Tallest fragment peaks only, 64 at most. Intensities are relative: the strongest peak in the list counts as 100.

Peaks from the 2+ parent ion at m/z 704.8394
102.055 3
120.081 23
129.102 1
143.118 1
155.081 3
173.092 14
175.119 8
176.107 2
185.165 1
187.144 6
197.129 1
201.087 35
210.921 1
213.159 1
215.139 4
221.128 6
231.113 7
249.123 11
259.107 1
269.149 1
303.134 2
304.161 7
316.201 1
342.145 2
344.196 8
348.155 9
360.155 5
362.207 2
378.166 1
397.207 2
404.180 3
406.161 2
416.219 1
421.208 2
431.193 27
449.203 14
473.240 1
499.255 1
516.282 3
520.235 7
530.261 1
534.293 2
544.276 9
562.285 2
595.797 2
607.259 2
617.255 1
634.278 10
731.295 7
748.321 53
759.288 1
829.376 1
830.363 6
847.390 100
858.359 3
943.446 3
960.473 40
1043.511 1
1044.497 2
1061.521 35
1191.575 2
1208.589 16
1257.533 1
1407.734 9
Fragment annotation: 175.119 [y_1 +R], 304.161 [y_2 +E], 520.235 [y_4 +SE], 634.278 [y_5 +N], 748.321 [y_6 +N], 847.390 [y_7 +V], 960.473 [y_8 +I], 1061.521 [y_9 +T], 1208.589 [y_10 +F], 201.087 [b_2 +AE], 348.155 [b_3 +F], 449.203 [b_4 +T], 562.285 [b_5 +I], 617.255 [y_5-17], 731.295 [y_6-17], 829.376 [y_7-18], 830.363 [y_7-17], 943.446 [y_8-17], 1043.511 [y_9-18], 1044.497 [y_9-17], 595.797 [y_10-18^2+], 431.193 [b_4-18], 544.276 [b_5-18], 173.092 [a_2], 421.208 [a_4], 534.293 [a_5], 185.165 [internal IV-28], 187.144 [internal TI-28], 197.129 [internal TI-18], 213.159 [internal IV], 215.139 [internal TI], 221.128 [internal FT-28], 231.113 [internal FT-18], 249.123 [internal FT], 344.196 [internal FTI-18], 360.155 [internal EFT-18], 362.207 [internal FTI], 378.166 [internal EFT], 102.055 [imm(E)], 120.081 [imm(F)]
Assignment: AEFTIVNNSEER, confident
Formula: C59H93N17O23; Monoisotopic mass: 1407.6630 Da; Bond coverage: 9 of 11; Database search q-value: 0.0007; Taxon: Candidatus Nitrosocaldus; Order not fixed by the main ion series: A1-E2, S9-E10

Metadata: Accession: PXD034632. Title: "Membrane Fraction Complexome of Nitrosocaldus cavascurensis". organism=Candidatus Nitrosocaldus cavascurensis. The sample: material: cell membrane fraction; medium: freshwater medium with 1 mM ammonium chloride and 1 mM pyruvate; setting: bioreactor batch culture at 68 °C, pH 7.0; extract: n-dodecyl-beta-D-maltoside solubilized membrane proteins, blue-native PAGE gel bands. The protease here was trypsin. The instrument was Q Exactive HF. The software merged each recognised isotope cluster into one peak at charge 1.